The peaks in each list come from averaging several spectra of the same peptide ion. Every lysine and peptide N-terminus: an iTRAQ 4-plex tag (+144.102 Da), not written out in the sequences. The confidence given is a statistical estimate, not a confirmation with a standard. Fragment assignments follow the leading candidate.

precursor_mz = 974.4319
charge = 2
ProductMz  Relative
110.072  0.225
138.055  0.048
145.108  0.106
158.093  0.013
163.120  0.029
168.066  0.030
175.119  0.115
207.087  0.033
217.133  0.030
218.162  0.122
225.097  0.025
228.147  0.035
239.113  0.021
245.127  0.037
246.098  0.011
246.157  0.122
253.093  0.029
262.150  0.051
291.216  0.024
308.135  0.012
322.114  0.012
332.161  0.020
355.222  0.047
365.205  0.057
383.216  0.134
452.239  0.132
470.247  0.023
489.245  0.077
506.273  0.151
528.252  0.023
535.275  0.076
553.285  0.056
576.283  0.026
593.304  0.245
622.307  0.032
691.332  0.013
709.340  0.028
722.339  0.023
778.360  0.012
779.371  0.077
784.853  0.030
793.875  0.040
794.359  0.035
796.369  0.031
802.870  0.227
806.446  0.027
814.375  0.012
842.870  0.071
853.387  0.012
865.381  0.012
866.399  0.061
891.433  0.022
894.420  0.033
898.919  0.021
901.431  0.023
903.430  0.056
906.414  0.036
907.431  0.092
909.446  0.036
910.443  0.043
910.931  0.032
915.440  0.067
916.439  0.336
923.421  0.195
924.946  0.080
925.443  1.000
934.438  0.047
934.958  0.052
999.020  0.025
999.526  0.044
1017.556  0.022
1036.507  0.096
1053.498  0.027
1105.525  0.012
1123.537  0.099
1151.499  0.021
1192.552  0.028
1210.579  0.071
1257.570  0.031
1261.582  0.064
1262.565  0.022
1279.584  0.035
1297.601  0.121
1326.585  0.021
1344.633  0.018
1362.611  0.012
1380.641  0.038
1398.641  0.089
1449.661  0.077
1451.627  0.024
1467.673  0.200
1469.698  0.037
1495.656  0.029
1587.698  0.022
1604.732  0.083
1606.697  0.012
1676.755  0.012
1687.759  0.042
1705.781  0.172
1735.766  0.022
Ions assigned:
  925.443 parent-H3PO4++
  593.304 y5
  802.870 y16-H3PO4++
  110.072 imm. H
  1467.673 y15-H3PO4
  923.421 y9
  506.273 y4
  383.216 b2
  452.239 b3-H3PO4
  218.162 a1
  246.157 b1
  1297.601 y13
  175.119 y1
  145.108 cleaved tag
  1123.537 y11
  1036.507 y10
  1398.641 y14
  1604.732 y16-H3PO4
  779.371 y7
  489.245 y4-NH3
  1210.579 y12
  866.399 y8
  365.205 b2-H2O
  553.285 b4-H3PO4
  262.150 y2
  355.222 a2
  1380.641 y14-H2O
  245.127 y2-NH3
  1279.584 y13-H2O
  1192.552 y12-H2O
  576.283 y5-NH3
  722.339 y6
  332.161 int. SPF
  158.093 y1-NH3
  1105.525 y11-H2O
  814.375 b7-H3PO4
Rank 1: THS(ph)TSSSIGSGESPFSR [low, 50%] / THST(ph)SSSIGSGESPFSR [very low, 30%] / THSTS(ph)SSIGSGESPFSR [very low, 15%]
Protein: Protein NDRG3 (Ndrg3, Q9QYF9)

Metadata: The sample is from Mus musculus. Tandem mass spectra were obtained by HCD.